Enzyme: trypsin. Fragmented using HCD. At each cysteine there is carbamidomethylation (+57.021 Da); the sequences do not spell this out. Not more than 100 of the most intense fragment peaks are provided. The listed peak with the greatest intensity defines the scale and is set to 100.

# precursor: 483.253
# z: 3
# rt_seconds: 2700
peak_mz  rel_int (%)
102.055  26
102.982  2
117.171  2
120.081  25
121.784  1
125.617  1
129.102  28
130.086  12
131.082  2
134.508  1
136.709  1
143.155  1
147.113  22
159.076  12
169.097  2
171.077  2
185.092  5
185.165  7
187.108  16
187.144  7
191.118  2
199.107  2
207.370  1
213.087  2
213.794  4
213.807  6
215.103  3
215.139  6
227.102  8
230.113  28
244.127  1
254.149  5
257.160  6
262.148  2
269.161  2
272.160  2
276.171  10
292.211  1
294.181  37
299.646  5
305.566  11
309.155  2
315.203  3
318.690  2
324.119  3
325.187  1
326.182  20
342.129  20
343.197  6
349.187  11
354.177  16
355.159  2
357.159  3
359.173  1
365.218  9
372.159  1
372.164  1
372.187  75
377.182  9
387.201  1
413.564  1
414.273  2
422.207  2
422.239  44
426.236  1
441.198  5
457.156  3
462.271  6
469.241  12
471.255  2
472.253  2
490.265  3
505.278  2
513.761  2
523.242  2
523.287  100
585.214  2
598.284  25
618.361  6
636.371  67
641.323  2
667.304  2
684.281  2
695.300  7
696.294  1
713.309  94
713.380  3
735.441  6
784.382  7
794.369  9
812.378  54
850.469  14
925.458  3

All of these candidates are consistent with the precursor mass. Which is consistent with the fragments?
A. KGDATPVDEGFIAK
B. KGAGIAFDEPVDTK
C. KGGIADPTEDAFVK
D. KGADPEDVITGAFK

Answer: D
The matched b and y ions number 3 for A, 2 for B, 1 for C and 20 for D.

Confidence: 99%
Marked peaks:
102.06 imm. E
120.08 b3-H2O++
129.10 y1-H2O
130.09 y1-NH3
131.08 internal-TG-CO
147.11 y1
159.08 internal-TG
169.10 b2-NH3
185.09 internal-DP-CO
187.11 internal-DV-CO
187.14 internal-IT-CO
199.11 internal-PE-CO
213.09 internal-DP
215.10 internal-DV
215.14 internal-IT
227.10 internal-PE
230.11 internal-TGA
254.15 internal-ITG-H2O
257.16 b3
262.15 y5++
272.16 internal-ITG
276.17 y2-H2O
294.18 y2
299.65 b6++
318.69 y6++
324.12 internal-DPE-H2O
342.13 internal-DPE
343.20 internal-ITGA
354.18 b4-H2O
355.16 b4-NH3
357.16 b7++
365.22 y3
372.19 b4
377.18 internal-TGAF
422.24 y4
441.20 internal-PEDV
457.16 internal-DPED
469.24 b5
505.28 y5-H2O
513.76 b10++
523.29 y5
598.28 b6
618.36 y6-H2O
636.37 y6
695.30 b7-H2O
713.31 b7
735.44 y7
784.38 a8
794.37 b8-H2O
812.38 b8
850.47 y8
925.46 b9